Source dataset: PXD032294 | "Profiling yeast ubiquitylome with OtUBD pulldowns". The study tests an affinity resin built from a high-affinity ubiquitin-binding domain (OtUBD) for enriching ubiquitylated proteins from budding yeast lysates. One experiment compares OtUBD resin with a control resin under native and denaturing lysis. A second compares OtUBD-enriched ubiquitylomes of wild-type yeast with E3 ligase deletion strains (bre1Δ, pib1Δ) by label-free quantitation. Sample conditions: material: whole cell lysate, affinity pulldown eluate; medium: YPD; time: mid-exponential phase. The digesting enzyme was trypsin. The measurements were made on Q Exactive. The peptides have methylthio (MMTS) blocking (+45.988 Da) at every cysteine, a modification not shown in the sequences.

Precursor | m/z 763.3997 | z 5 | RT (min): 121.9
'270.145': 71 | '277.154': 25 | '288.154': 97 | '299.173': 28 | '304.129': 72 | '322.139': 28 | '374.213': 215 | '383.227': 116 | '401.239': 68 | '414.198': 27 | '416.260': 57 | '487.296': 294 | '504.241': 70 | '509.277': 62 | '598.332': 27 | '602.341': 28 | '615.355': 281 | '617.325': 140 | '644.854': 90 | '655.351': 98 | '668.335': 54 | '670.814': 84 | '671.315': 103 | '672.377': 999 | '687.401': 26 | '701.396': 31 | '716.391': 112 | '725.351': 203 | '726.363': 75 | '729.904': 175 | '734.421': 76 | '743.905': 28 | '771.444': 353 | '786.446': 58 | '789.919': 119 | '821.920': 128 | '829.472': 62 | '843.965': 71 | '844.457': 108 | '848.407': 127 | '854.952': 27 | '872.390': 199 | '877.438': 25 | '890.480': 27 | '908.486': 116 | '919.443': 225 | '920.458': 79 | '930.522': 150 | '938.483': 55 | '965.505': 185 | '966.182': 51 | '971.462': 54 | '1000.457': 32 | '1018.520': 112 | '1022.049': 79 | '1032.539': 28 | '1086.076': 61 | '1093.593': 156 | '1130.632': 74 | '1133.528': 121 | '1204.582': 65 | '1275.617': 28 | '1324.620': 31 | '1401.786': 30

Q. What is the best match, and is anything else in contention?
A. SLSLIAAHSHITGLGLDENLQPRPTSEGM(+15.99)VGQLQAR
P(correct): 99%
Lower-ranked matches: nothing close

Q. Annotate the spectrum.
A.
374.213	y3
487.296	y4
615.355	y5
672.377	y6
771.444	y7
821.920	y15^2
288.154	b3
401.239	b4
509.277	b10^2
1130.632	b11
644.854	b13^2
1401.786	b14
701.396	b14^2
729.904	b15^2
786.446	b16^2
843.965	b17^2
908.486	b18^2
965.505	b19^2
1022.049	b20^2
1086.076	b21^2
598.332	y5-NH3
655.351	y6-NH3
1275.617	y12-NH3
789.919	y15-CH4SO^2
877.438	y16-NH3^2
270.145	b3-H2O
383.227	b4-H2O
299.173	internal-GQL
668.335	internal-PRPTSE

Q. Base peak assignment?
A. The ion observed at m/z 672.377 is y6. It represents the last 6 residues (GQLQAR), charge 1+.